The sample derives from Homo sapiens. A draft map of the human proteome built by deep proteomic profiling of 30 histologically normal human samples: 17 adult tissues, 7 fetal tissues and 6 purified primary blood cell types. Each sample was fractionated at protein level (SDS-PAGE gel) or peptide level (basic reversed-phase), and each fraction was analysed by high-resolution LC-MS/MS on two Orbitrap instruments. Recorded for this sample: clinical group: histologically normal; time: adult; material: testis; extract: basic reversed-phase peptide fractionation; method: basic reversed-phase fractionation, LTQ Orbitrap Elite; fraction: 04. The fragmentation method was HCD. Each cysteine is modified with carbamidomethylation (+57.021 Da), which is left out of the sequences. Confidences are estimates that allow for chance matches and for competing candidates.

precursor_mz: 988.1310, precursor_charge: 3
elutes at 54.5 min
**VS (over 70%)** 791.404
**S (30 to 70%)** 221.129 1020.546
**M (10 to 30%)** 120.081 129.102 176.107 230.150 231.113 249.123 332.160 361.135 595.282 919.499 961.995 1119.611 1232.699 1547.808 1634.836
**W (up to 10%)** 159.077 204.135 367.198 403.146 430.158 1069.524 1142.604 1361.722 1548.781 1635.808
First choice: FTTGSDSESESSLSGEELVTKPVGGNYGK
P(correct): 90%
Mods: none | Chemical formula: C125H196N32O51 | Error: -0.5 ppm
Annotated peaks: 204.14 [y2]; 367.20 [y3]; 595.28 [y6]; 791.40 [y8]; 919.50 [y9]; 1020.55 [y10]; 1119.61 [y11]; 1232.70 [y12]; 1547.81 [y15]; 1634.84 [y16]; 1069.52 [y21(2+)]; 249.12 [b2]; 129.10 [y1-18]; 231.11 [b2-18]; 332.16 [b3-18]; 221.13 [a2]; 159.08 [int. TG]; 230.15 [int. TK]; 361.14 [int. TGSD]; 403.15 [int. SGEE]; 120.08 [imm. F]